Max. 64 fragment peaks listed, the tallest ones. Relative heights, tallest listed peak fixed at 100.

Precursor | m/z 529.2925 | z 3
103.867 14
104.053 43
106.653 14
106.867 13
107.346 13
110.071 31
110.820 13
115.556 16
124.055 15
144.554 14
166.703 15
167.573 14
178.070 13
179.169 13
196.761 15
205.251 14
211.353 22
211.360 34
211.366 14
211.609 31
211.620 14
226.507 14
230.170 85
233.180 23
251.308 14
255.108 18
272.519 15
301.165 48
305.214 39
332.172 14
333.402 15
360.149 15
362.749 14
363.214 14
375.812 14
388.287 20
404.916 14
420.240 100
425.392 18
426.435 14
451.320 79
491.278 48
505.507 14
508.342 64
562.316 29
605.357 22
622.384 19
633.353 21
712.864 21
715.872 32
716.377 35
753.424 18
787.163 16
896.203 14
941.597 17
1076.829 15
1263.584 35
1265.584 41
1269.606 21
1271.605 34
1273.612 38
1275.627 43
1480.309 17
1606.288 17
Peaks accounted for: [(451.320, "y1 +K[TMTpro]"), (508.342, "y2 +G"), (622.384, "y3 +N"), (753.424, "y4 +M"), (420.240, "b1 +[TMTpro]-D"), (491.278, "b2 +A"), (562.316, "b3 +A"), (605.357, "y3-NH3"), (104.053, "immonium M"), (305.214, "tag ion")]
Candidates, best first:
1. [TMTpro]-DAARDMNGK[TMTpro], probability 0.99
Elemental formula: C53[13C]14H114N16[15N]4O21S; Theoretical neutral mass: 1584.8539 Da; Precursor error: +1.1 ppm; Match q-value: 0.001; Measured neutral mass: 1584.856 Da; Stretches of unproven order: R4-D5

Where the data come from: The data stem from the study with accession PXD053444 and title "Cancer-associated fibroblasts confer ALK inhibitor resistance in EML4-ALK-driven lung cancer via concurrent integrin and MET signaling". The analysed material came from Homo sapiens. Enzymatic digestion was performed using trypsin. Instrument used: Q Exactive. Fragmentation used: HCD.